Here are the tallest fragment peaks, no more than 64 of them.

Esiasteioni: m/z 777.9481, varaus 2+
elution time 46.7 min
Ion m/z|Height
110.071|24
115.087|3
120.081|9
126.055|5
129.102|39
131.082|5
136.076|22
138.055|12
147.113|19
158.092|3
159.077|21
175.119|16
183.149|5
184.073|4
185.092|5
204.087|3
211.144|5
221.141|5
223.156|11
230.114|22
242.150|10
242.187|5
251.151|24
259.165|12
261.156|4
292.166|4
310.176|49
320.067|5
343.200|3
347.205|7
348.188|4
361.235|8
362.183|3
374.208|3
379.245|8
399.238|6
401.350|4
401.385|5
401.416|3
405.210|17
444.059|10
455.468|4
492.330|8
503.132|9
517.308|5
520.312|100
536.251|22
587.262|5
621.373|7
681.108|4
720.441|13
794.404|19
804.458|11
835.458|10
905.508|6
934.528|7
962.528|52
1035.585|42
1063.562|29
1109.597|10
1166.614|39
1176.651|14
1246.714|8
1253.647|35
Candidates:
1. KLHLEVTVDPIYK (0.99)
Theoretical neutral mass: 1553.8817 Da
Precursor error: -0.1 ppm
Share of listed intensity explained: 53%
Backbone bonds with an ion: 8 of 12
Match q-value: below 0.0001
From protein: Putative heat shock protein (G4V8X9)
Protein's organism: Schistosoma mansoni
Order not fixed by the main ion series: K1-L2, T7-D9, P10-I11
Peak annotations: 147.113 y1 +K | 310.176 y2 +Y | 520.312 y4 +PI | 835.458 y7 +TVD | 934.528 y8 +V | 1063.562 y9 +E | 1176.651 y10 +L | 242.187 b2 +KL | 379.245 b3 +H | 492.330 b4 +L | 621.373 b5 +E | 720.441 b6 +V | 1035.585 b9 +TVD | 129.102 y1-H2O | 292.166 y2-H2O | 361.235 b3-H2O | 804.458 b7-NH3 | 183.149 internal-PI-CO | 211.144 internal-PI | 223.156 internal-LH-CO | 251.151 internal-LH | 374.208 internal-PIY | 110.071 immonium H | 136.076 immonium Y

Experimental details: The sample was taken from Schistosoma mansoni. Conditions of this sample: material: esophageal fragment; time: adult, 45 days after mouse infection. The protein sample was treated with trypsin for digestion.